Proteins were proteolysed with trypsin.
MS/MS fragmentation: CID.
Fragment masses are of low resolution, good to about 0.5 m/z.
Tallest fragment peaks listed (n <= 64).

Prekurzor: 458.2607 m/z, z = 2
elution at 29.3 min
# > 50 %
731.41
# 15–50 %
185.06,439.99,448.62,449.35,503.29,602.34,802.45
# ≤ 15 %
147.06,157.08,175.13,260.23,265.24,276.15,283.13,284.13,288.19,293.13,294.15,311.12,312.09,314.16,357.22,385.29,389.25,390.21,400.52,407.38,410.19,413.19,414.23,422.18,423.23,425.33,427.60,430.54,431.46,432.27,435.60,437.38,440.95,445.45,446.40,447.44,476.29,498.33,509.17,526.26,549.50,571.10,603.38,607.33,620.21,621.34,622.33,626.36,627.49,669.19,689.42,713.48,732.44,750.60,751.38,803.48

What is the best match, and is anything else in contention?
IAEVLNEK - confident, 99%

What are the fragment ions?
147.06,y1
157.08,a2
185.06,b2
276.15,y2
314.16,b3
390.21,y3
413.19,b4
414.23,b4 iso1
449.35,precursor-H2O 2+
503.29,y4
526.26,b5
602.34,y5
603.38,y5 iso1
731.41,y6
732.44,y6 iso1
802.45,y7
803.48,y7 iso1

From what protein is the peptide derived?
ATP-binding cassette, subfamily B (SAMN02745229_00583, A0A1M5TP92, Butyrivibrio fibrisolvens), residues 311 to 318.

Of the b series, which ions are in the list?
b2, b3, b4 and b5.

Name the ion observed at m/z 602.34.
m/z 602.34 corresponds to y5, i.e. the last 5 residues (VLNEK), charge 1+.

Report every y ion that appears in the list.
y1, y2, y3, y4, y5, y6 and y7.